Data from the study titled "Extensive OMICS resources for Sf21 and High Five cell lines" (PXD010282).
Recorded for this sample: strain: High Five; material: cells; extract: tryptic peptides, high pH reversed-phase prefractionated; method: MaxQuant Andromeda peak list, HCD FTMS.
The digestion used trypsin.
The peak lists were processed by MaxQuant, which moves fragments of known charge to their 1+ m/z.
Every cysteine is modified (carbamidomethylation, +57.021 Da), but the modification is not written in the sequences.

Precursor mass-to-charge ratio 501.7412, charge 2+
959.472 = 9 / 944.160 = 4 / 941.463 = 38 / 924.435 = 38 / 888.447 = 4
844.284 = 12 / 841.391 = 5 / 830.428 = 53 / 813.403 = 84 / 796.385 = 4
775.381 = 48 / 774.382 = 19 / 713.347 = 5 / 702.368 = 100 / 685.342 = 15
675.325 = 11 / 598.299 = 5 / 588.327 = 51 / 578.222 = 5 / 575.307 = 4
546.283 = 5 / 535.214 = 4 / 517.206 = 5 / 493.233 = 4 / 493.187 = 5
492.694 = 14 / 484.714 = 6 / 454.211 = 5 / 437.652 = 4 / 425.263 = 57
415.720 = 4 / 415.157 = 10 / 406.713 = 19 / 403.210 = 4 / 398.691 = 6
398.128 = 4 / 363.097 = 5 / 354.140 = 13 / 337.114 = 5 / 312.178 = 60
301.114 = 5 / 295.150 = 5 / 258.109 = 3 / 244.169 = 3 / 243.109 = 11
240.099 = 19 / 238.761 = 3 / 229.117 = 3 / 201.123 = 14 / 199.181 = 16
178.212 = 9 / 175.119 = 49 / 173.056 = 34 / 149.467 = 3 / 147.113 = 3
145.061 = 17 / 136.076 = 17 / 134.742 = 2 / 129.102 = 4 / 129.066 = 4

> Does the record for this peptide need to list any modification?
Yes, it is modified: carbamylation on the N-terminus.

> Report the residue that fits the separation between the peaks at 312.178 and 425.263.
The spacing of 113.085 matches leucine or isoleucine (L/I), whose residue mass is 113.084.

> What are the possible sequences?
(carb)-EQNYLHR
P(correct): 90%

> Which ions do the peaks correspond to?
m/z 136.08: Y immonium
m/z 145.06: a1+
m/z 173.06: b1+
m/z 175.12: y1+
m/z 243.11: internal QN
m/z 295.15: y2-NH3+
m/z 301.11: b2+
m/z 312.18: y2+
m/z 398.13: b3-NH3+
m/z 415.16: b3+
m/z 415.72: y6++
m/z 425.26: y3+
m/z 493.23: p-NH3++
m/z 578.22: b4+
m/z 588.33: y4+
m/z 685.34: y5-NH3+
m/z 702.37: y5+
m/z 813.40: y6-NH3+
m/z 830.43: y6+

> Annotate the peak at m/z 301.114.
The identity of the m/z 301.114 peak is b2+: the first 2 residues (EQ), charge 1+.